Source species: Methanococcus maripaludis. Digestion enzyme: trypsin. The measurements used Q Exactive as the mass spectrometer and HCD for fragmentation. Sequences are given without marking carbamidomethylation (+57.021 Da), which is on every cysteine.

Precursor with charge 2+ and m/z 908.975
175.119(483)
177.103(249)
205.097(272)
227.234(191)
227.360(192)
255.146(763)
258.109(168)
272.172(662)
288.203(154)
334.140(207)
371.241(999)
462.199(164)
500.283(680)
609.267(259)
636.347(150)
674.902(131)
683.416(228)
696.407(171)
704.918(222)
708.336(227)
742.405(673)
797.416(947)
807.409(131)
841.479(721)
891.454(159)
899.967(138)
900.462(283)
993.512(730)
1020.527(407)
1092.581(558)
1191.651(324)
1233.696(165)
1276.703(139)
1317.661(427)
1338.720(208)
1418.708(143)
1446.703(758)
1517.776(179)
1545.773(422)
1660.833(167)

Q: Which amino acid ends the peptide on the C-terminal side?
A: R (arginine).

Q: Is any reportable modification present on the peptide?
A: No, none to report.

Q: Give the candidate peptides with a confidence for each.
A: GFEQFVVGRPAEEVPR - 0.99

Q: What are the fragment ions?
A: 175.119 y1 | 177.103 a2 | 205.097 b2 | 255.146 y2-NH3 | 258.109 internal EQ | 272.172 y2 | 334.140 b3 | 371.241 y3 | 462.199 b4 | 500.283 y4 | 609.267 b5 | 708.336 b6 | 742.405 y13++ | 797.416 y7 | 807.409 b7 | 899.967 parent-H2O++ | 900.462 parent-NH3++ | 993.512 y9-NH3 | 1020.527 b9 | 1092.581 y10-NH3 | 1191.651 y11-NH3 | 1317.661 b12 | 1338.720 y12-NH3 | 1418.708 a13 | 1446.703 b13 | 1517.776 a14 | 1545.773 b14

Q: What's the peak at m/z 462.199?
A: The peak at m/z 462.199 belongs to b4, i.e. the first 4 residues (GFEQ), charge 1+.

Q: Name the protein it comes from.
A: F420-non-reducing hydrogenase large subunit (HNP85_001409, A0A7J9NQH2), residues 40 to 55 (other genes whose proteins hold it: 4).